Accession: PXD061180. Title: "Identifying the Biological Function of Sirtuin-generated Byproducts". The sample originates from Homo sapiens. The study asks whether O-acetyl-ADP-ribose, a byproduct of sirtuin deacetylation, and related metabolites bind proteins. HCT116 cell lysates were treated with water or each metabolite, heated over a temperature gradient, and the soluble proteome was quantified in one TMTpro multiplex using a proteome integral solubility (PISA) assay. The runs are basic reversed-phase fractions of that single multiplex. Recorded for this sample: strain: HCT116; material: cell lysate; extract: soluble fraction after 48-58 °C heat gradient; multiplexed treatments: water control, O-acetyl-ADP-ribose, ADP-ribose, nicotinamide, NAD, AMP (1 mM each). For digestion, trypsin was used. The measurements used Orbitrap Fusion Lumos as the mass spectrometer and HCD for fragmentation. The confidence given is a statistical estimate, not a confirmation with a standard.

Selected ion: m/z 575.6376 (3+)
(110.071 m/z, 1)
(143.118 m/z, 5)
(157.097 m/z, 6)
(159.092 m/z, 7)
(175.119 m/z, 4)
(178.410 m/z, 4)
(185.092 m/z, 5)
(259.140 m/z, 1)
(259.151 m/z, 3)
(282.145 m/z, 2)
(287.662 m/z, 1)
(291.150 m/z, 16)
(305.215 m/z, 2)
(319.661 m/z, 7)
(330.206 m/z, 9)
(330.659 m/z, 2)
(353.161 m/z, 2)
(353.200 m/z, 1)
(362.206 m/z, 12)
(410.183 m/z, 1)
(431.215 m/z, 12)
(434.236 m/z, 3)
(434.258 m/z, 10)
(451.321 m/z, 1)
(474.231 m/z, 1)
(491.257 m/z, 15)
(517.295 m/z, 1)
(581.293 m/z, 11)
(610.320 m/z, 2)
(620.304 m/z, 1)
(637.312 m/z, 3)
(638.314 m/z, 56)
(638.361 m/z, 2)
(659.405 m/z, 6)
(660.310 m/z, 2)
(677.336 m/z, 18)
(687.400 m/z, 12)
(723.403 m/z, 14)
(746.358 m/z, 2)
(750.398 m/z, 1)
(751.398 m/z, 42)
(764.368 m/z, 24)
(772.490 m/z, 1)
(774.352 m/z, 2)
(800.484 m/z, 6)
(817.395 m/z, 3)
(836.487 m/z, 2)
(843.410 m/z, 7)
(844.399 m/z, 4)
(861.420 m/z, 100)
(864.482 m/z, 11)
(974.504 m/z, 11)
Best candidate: [TMTpro]-EM[Oxidation]GIIPSWGGTTR - 99%
Elemental formula: C69[13C]7H122N18[15N]2O23S
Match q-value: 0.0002
Protein's organism: Homo sapiens
Precursor neutral mass: 1723.891 Da
Order not shown by the fragments: G10-T12
Peak labels: 861.420: y(8), 638.314: b(3), 751.398: b(4), 764.368: y(7), 677.336: y(6), 491.257: y(5), 723.403: a(4), 431.215: y(8)²⁺, 687.400: b(4)-CH4SO, 581.293: b(2), 974.504: y(9), 864.482: b(5), 434.258: b(1), 159.092: immonium W, 843.410: y(8)-H2O, 800.484: b(5)-CH4SO, 157.097: internal PS-CO, 185.092: internal PS, 844.399: y(8)-NH3, 175.119: y(1), 434.236: y(4), 330.659: y(6)-NH3²⁺, 746.358: y(7)-H2O, 610.320: a(3), 305.215: cleaved tag, 836.487: a(5), 660.310: y(6)-NH3, 517.295: b(2)-CH4SO, 259.140: y(2)-NH3, 474.231: y(5)-NH3, 620.304: b(3)-H2O